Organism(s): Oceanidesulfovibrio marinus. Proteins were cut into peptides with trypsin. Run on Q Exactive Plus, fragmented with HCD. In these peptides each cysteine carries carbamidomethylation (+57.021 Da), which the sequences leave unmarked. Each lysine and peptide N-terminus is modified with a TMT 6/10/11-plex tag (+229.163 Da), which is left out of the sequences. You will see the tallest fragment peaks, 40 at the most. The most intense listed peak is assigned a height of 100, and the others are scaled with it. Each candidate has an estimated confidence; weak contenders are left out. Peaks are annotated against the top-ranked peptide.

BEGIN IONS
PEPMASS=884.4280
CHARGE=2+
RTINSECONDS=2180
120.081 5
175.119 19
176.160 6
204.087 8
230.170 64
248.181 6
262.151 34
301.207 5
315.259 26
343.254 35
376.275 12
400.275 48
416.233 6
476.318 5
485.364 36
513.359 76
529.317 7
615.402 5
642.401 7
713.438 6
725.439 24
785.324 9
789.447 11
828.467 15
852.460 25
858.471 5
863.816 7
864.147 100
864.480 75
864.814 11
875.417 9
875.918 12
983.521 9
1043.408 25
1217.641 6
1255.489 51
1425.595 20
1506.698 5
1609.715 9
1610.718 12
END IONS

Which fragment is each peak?
y(1) +R: 175.119
y(2) +S: 262.151
y(6): 785.324
y(8) +EE: 1043.408
y(10) +PD: 1255.489
y(12) +GI: 1425.595
b(1) +I: 343.254
b(2) +G: 400.275
b(3) +I: 513.359
b(5) +PD: 725.439
b(7) +EE: 983.521
b(11): 1506.698
a(1): 315.259
a(3): 485.364
precursor-18^2: 875.417
precursor-17^2: 875.918
F immonium: 120.081
tag ion: 230.170

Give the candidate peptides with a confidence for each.
IGIPDEEFSCESR (prob. 99%)

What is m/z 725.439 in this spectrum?
Peak m/z 725.439 -> b(5): the first 5 residues (IGIPD), charge 1+.

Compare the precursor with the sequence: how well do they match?
Against the calculated m/z of 884.4247, the error is +3.8 ppm.